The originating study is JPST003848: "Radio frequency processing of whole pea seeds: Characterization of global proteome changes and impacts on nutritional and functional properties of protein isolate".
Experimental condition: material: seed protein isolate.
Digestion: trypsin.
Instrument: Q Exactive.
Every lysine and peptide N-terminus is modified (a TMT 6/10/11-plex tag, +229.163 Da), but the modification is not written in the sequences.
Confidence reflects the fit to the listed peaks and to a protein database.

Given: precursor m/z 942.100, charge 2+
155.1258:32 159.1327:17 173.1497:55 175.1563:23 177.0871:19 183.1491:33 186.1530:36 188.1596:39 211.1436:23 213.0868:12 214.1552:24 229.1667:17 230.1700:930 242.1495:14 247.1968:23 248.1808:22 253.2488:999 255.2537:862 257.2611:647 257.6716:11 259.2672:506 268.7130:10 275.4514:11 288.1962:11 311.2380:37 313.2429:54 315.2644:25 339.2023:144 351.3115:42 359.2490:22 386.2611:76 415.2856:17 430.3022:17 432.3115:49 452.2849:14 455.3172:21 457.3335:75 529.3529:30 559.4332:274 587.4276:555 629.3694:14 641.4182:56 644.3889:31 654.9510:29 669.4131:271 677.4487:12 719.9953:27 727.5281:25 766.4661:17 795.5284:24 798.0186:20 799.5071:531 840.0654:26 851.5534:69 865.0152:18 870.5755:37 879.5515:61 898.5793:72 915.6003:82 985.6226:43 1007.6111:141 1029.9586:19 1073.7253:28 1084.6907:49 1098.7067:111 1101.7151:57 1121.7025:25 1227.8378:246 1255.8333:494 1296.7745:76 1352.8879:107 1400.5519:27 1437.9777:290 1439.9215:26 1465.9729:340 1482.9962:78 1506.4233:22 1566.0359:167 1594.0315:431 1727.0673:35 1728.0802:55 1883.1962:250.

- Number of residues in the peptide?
  Residue count: 11.

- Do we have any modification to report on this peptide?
  No modifications to list.

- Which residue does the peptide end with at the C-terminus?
  Residue: glycine (G).

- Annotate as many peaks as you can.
  whole tag = 230.1700 | b1 = 587.4276 | b3 = 799.5071 | b5 = 1255.8333 | b8 = 1594.0315 | b7 = 1465.9729 | a7 = 1437.9777 | a1 = 559.4332 | PDVK internal = 669.4131 | precursor = 1883.1962 | a5 = 1227.8378 | a8 = 1566.0359 | PIQ internal = 339.2023 | b6 = 1352.8879 | y10 = 1296.7745 | b4 = 898.5793 | PDVKPI internal = 879.5515 | y8 = 1084.6907 | y7 = 985.6226 | y2 = 177.0871 | PDVKP internal = 766.4661 | PIQI internal = 452.2849

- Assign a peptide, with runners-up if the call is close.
  KPDVKPIQITG, probability 99%

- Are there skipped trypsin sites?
  Zero.

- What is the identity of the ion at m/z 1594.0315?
  The peak at m/z 1594.0315 is b8: the first 8 residues (KPDVKPIQ), charge 1+.

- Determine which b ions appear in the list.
  b1, b3, b4, b5, b6, b7 and b8.